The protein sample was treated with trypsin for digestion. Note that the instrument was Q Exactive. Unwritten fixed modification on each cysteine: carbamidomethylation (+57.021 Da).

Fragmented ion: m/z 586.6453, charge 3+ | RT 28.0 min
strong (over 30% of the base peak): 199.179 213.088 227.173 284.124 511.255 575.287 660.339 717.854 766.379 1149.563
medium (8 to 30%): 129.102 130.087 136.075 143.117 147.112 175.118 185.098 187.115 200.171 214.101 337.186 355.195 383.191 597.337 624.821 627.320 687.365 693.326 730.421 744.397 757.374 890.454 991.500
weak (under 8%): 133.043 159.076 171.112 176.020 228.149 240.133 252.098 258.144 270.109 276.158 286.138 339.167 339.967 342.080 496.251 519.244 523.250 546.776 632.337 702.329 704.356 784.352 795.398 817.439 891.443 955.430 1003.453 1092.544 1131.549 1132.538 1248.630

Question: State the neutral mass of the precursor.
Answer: 1756.914 Da, where the mass equals 3 times (m/z − 1.00728).

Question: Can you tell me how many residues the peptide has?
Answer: The peptide is 16 residues long.

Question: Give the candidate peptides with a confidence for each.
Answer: LLPDAVGTTCGQRLEK 99%

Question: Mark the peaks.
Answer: 129.102 y1-H2O, 130.087 y1-NH3, 133.043 imm C(cam), 143.117 int(AV-CO), 147.112 y1, 159.076 int(GT), 171.112 int(AV), 199.179 a2, 213.088 int(PD), 227.173 b2, 258.144 y2-H2O, 276.158 y2, 284.124 int(PDA), 286.138 int(DAV), 383.191 int(PDAV), 496.251 y8++, 511.255 y14+++, 546.776 y9++, 575.287 y10++, 624.821 y11++, 660.339 y12++, 717.854 y13++, 730.421 y6, 757.374 y14-H2O++, 766.379 y14++, 890.454 y7, 991.500 y8, 1092.544 y9, 1131.549 y10-H2O, 1132.538 y10-NH3, 1149.563 y10, 1248.630 y11